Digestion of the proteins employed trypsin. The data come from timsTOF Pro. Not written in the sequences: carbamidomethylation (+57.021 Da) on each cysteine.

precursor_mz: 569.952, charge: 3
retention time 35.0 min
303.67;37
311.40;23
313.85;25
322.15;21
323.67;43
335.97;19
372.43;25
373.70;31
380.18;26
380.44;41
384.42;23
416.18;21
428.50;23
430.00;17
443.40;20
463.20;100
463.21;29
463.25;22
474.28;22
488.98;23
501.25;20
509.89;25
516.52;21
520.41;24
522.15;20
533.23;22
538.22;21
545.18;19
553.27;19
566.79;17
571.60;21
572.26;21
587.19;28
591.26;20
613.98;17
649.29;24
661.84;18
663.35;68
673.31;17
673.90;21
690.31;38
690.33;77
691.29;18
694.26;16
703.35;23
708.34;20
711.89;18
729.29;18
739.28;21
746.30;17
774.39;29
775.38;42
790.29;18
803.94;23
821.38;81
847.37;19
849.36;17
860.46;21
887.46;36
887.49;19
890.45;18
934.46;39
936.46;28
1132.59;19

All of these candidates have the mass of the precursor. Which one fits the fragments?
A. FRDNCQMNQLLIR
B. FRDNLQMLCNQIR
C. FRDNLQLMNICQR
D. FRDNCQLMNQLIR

Which one? C, FRDNLQLMNICQR.

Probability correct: 0.99
Assignments: 463.21 -> y3; 690.33 -> y5; 821.38 -> y6; 934.46 -> y7; 323.67 -> b5(2+); 774.39 -> b6; 887.46 -> b7; 566.79 -> b9(2+); 703.35 -> b11(2+); 673.31 -> y5-NH3; 501.25 -> b8-NH3(2+)